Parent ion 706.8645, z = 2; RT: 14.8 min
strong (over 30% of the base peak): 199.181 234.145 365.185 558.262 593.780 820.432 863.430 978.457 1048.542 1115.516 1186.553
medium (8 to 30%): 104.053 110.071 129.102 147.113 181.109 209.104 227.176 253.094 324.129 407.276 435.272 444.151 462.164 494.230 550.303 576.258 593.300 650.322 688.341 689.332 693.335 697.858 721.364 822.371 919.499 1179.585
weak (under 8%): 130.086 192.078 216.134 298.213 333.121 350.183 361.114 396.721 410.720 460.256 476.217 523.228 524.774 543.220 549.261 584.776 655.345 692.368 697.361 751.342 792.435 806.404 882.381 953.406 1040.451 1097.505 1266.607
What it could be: {"IIAHDGNVVEMSK": "confident, 99%"}
Formula: C60H101N17O20S
Mass error: +1.1 ppm
Matched intensity: 88%
Bonds covered: 12 of 12
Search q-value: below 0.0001
Protein: tRNA(Ile)-lysidine/2-thiocytidine synthase N-terminal domain-containing protein (MMP1353, Q6LXJ7)
Species: Methanococcus maripaludis
Precursor neutral mass: 1411.714 Da
Identified fragments: 104.053 is immonium M; 110.071 is immonium H; 129.102 is y1-H2O; 130.086 is y1-NH3; 147.113 is y1; 181.109 is internal AH-CO; 199.181 is a2; 209.104 is internal AH; 216.134 is y2-H2O; 227.176 is b2; 234.145 is y2; 253.094 is internal HD; 298.213 is b3; 324.129 is internal AHD; 365.185 is y3; 407.276 is a4; 410.720 is b8++; 435.272 is b4; 460.256 is b9++; 476.217 is y4-H2O; 494.230 is y4; 524.774 is b10++; 549.261 is y10-H2O++; 550.303 is b5; 558.262 is y10++; 584.776 is y11-H2O++; 593.300 is y5; 593.780 is y11++; 650.322 is y12++; 692.368 is y6; 697.858 is precursor-H2O++; 721.364 is b7; 792.435 is a8; 806.404 is y7; 820.432 is b8; 863.430 is y8; 919.499 is b9; 978.457 is y9; 1048.542 is b10; 1097.505 is y10-H2O; 1115.516 is y10; 1179.585 is b11; 1186.553 is y11; 1266.607 is b12

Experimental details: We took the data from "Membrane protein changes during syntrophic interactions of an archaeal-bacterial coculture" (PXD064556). Species listed for the study: Nitratidesulfovibrio vulgaris str. Hildenborough and Methanococcus maripaludis S2. Recorded for this sample: treatment: monoculture; material: whole cells; medium: CCMA medium, anaerobic, 37 °C; time: stationary phase. Digestion was done with trypsin. Run on Orbitrap Exploris 480, fragmented with HCD.